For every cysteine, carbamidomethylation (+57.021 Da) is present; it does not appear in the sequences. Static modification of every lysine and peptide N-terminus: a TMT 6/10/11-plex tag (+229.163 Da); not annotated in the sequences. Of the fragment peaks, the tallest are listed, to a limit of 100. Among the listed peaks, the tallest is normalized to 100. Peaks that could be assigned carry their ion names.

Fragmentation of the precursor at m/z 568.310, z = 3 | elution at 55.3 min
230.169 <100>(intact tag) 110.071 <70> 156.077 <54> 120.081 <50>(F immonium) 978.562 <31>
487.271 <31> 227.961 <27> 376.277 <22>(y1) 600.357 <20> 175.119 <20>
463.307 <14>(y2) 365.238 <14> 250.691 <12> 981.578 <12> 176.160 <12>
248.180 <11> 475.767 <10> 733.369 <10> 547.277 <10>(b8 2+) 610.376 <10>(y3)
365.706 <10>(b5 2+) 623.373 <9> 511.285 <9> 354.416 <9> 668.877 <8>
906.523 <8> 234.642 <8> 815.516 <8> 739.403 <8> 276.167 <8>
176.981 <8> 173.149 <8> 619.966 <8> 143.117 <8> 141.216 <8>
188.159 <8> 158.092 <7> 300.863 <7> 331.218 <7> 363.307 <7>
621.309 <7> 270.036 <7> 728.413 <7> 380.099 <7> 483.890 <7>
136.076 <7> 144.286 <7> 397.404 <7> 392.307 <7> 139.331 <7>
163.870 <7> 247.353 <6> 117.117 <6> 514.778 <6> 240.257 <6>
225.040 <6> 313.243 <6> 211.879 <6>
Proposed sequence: RGTGETFDFSK (0.90)
Chemical formula: C70[13C]8H121N17[15N]2O23; Monoisotopic mass: 1701.9092 Da; Bonds covered: 4 of 10; Protein: Rab GDP dissociation inhibitor (Gdi, Q24349); Location: 424-434; Protein's organism: Drosophila melanogaster; Measured neutral mass: 1701.908 Da; Residues the ladder does not order: R1-E5, T6-D8

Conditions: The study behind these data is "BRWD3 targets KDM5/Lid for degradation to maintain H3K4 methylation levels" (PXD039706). Species: Drosophila melanogaster. Conditions of this sample: material: embryos; time: 18-24 h after egg laying; extract: anti-HA immunoprecipitation; mixed conditions: BRWD3-HA IP and Oregon-R control IP, 3 replicates each. The digestion used trypsin. Instrument = Orbitrap Fusion; fragmentation = HCD.